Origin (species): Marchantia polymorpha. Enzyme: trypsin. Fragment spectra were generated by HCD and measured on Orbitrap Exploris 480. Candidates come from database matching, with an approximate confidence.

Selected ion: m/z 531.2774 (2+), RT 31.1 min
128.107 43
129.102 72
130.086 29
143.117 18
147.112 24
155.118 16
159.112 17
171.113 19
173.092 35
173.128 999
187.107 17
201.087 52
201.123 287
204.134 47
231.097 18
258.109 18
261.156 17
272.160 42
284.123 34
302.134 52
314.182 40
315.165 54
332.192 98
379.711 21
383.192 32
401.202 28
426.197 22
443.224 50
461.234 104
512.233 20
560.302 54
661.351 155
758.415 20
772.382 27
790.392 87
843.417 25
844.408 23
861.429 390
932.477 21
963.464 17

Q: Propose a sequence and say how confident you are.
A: TVAETVEQGK
Match probability: 99%

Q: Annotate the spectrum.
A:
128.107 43 ?
129.102 72 y1-H2O
130.086 29 y1-NH3
143.117 18 int(VA-CO)
147.112 24 y1
155.118 16 ?
159.112 17 ?
171.113 19 int(VA)
173.092 35 int(AE-CO)
173.128 999 a2
187.107 17 y2-NH3
201.087 52 int(AE)
201.123 287 b2
204.134 47 y2
231.097 18 int(ET)
258.109 18 int(EQ)
261.156 17 ?
272.160 42 b3
284.123 34 int(AET-H2O)
302.134 52 int(AET)
314.182 40 y3-H2O
315.165 54 y3-NH3
332.192 98 y3
379.711 21 ?
383.192 32 b4-H2O
401.202 28 b4
426.197 22 ?
443.224 50 y4-H2O
461.234 104 y4
512.233 20 ?
560.302 54 y5
661.351 155 y6
758.415 20 ?
772.382 27 y7-H2O
790.392 87 y7
843.417 25 y8-H2O
844.408 23 y8-NH3
861.429 390 y8
932.477 21 ?
963.464 17 ?

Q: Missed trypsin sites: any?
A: Missed sites: 0.

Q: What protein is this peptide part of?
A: DNA topoisomerase (AXG93_4448s1080, A0A176VDQ8), residues 964 to 973.

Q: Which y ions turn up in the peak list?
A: y1, y2, y3, y4, y5, y6, y7 and y8.